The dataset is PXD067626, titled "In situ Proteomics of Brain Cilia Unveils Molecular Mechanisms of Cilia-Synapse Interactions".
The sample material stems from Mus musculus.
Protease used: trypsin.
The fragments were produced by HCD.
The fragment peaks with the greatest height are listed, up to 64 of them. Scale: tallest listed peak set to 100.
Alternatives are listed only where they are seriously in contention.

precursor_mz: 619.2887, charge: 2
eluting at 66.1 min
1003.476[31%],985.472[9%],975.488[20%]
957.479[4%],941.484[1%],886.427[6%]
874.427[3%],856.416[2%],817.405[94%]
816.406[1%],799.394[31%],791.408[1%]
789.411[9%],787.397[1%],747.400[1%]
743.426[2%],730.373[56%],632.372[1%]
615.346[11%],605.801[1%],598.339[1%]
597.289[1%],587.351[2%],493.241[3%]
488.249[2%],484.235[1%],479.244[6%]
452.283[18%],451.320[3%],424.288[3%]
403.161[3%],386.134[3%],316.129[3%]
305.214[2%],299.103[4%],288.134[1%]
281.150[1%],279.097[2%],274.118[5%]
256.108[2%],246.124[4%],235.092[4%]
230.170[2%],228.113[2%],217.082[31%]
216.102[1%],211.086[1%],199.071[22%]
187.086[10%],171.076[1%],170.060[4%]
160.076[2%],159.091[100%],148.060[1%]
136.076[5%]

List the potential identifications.
[TMTpro]-FYDSWES (95%)

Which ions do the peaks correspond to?
136.076 -> imm Y, 159.091 -> imm W, 217.082 -> y2-H2O, 235.092 -> y2, 246.124 -> internal SW-CO, 256.108 -> internal SW-H2O, 274.118 -> internal SW, 279.097 -> internal YD, 288.134 -> internal WE-CO, 305.214 -> intact tag, 316.129 -> internal WE, 403.161 -> y3-H2O, 424.288 -> a1, 452.283 -> b1, 587.351 -> a2, 615.346 -> b2, 730.373 -> b3, 789.411 -> a4, 799.394 -> b4-H2O, 817.405 -> b4, 975.488 -> a5, 985.472 -> b5-H2O, 1003.476 -> b5

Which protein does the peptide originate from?
Serine/threonine-protein kinase WNK3 (Wnk3, Q80XP9), residues 208 to 214 (shared; other genes: 1).

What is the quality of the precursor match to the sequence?
The m/z should be 619.2885 in theory, so the error is +0.4 ppm.